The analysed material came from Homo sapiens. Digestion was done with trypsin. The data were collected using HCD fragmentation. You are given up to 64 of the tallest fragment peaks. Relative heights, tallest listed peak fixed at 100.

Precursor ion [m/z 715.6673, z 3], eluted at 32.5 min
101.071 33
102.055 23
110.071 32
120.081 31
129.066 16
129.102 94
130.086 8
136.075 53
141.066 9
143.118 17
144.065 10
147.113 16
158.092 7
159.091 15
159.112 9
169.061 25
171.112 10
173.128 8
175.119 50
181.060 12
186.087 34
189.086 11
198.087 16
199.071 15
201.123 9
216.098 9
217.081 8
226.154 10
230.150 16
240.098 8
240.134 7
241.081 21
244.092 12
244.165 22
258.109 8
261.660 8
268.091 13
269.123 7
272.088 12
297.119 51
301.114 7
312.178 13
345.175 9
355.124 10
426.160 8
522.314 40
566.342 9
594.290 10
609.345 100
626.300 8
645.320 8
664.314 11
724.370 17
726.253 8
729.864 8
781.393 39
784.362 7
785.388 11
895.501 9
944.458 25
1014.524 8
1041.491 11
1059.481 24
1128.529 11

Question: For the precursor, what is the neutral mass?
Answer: 2143.980 Da, which is the difference m/z − 1.00728 multiplied by 3.

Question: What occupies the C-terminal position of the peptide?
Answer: Arginine (R)

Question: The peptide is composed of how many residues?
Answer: The peptide is 19 residues long.

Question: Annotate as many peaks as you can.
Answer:
mz,ion
175.119,y1 +R
312.178,y2 +H
522.314,y4 +PL
261.660,y4(2+)
609.345,y5 +S
724.370,y6 +N[Deamidated]
781.393,y7 +G
944.458,y8 +Y
1059.481,y9 +D
594.290,y10(2+) +K
729.864,y13(2+) +GLT
158.092,y1-NH3
785.388,y14-NH3(2+)
169.061,b2-H2O
297.119,b3-H2O
426.160,b4-H2O
102.055,a1
143.118,internal-GL-CO
171.112,internal-GL
186.087,internal-GQ
216.098,internal-DQ-CO
230.150,internal-TK
240.098,internal-QE-H2O
244.092,internal-DQ
258.109,internal-QE
301.114,internal-DQG
345.175,internal-TKD
101.071,imm(Q)
110.071,imm(H)
136.075,imm(Y)

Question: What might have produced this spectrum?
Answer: EGQEDQGLTKDYGN[Deamidated]SPLHR (98%)